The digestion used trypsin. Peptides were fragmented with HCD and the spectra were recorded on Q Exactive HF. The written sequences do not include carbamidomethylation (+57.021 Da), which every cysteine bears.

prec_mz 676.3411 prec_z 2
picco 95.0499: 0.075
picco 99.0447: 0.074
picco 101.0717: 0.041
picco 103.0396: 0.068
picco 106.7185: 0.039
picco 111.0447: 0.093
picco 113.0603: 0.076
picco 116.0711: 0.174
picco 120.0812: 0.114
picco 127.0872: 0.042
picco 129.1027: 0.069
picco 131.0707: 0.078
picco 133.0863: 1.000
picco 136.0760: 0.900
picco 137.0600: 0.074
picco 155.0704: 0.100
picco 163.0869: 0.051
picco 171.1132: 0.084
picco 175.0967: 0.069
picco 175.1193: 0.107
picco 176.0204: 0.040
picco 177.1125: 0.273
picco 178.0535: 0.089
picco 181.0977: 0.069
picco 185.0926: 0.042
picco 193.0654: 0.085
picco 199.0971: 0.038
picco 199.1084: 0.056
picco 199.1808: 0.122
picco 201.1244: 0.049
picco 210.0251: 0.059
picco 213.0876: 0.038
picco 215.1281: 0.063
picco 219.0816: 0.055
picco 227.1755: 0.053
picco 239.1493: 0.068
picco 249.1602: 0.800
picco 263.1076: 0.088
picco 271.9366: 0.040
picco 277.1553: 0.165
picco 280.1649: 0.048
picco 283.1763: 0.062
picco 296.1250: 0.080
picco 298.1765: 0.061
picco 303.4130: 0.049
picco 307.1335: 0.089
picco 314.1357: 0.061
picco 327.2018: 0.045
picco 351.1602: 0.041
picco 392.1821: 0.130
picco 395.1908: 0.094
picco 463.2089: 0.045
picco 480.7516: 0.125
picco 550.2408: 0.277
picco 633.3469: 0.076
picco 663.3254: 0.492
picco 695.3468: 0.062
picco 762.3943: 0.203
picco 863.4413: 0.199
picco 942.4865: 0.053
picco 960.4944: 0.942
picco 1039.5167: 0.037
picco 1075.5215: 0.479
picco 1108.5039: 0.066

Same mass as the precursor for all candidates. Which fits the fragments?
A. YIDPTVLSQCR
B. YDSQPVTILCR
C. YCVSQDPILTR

Which one? A, YIDPTVLSQCR.

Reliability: confident, 99%
What each peak is: imm. Q 101.0717 | imm. Y 136.0760 | internal PT-CO 171.1132 | y1 175.1193 | internal PT-H2O 181.0977 | internal DP-CO 185.0926 | internal PT 199.1084 | internal TV 201.1244 | internal DP 213.0876 | a2 249.1602 | b2 277.1553 | internal PTV-H2O 280.1649 | internal DPT-H2O 296.1250 | internal PTV 298.1765 | internal DPT 314.1357 | b3 392.1821 | y3 463.2089 | y8 2+ 480.7516 | y4 550.2408 | y5 663.3254 | y6 762.3943 | y7 863.4413 | y8-H2O 942.4865 | y8 960.4944 | y9 1075.5215